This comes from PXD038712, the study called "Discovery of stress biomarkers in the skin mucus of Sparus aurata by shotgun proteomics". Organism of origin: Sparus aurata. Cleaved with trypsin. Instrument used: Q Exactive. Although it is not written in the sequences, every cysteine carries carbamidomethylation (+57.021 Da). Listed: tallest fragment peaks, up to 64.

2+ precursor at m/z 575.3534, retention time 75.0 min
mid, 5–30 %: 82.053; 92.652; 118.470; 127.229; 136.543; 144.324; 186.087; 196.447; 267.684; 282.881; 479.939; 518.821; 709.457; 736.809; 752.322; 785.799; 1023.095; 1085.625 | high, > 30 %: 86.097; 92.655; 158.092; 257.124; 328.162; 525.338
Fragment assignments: y5 = 525.338 | y7 = 709.457 | b2 = 186.087 | b3 = 257.124 | b4 = 328.162 | a2 = 158.092 | Imm-L/I = 86.097
Possible peptides:
1. NAAAIALPPIAK (90%)
Elemental formula: C53H92N14O14 | Theoretical neutral mass: 1148.6917 Da | Share of listed intensity explained: 47% | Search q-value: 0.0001 | Protein: Neurobeachin (LRBA, A0A671U652)